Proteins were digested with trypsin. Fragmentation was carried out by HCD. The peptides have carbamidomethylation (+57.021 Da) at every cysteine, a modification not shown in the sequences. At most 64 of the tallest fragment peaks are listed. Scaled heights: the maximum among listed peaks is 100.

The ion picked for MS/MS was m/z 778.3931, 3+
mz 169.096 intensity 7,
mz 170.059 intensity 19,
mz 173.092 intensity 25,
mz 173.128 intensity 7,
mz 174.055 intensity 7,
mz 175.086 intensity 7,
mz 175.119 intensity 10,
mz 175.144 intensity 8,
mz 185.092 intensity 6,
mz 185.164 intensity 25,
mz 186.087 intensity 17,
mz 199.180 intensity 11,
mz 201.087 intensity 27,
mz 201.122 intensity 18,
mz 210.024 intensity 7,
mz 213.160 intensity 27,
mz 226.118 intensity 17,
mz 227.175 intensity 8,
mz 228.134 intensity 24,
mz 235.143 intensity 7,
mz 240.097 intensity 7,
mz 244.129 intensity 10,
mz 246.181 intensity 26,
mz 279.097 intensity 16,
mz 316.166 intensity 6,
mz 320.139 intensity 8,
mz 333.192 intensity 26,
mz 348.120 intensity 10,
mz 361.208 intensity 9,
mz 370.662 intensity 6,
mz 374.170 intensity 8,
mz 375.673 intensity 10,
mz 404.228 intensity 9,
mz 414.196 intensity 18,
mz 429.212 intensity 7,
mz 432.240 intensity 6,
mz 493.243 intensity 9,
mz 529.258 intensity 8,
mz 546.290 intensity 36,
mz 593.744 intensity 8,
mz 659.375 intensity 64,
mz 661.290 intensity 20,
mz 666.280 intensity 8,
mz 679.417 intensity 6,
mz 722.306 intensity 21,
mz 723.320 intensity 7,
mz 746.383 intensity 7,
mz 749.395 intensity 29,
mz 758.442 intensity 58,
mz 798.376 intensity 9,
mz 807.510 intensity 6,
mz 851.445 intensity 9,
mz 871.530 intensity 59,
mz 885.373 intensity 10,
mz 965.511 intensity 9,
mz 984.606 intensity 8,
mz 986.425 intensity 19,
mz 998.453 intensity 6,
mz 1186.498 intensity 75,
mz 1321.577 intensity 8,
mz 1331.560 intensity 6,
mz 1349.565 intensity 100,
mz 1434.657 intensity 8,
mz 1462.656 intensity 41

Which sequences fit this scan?
AEYTPHVDTGDYIIVLNADKV (prob. 99%)

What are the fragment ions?
| m/z | ion |
|---|---|
| 173.092 | a2 |
| 185.164 | int(IV-CO) |
| 186.087 | int(NA) |
| 199.180 | int(II-CO) |
| 201.087 | b2 |
| 213.160 | int(IV) |
| 227.175 | int(II) |
| 228.134 | int(LN) |
| 244.129 | int(DK) |
| 246.181 | y2 |
| 279.097 | int(DY) |
| 361.208 | y3 |
| 414.196 | int(LNAD) |
| 429.212 | int(NADK) |
| 432.240 | y4 |
| 529.258 | y5-NH3 |
| 546.290 | y5 |
| 659.375 | y6 |
| 666.280 | b12-H2O(2+) |
| 758.442 | y7 |
| 798.376 | b7 |
| 871.530 | y8 |
| 984.606 | y9 |
| 1186.498 | b11 |
| 1321.577 | a12 |
| 1331.560 | b12-H2O |
| 1349.565 | b12 |
| 1434.657 | a13 |
| 1462.656 | b13 |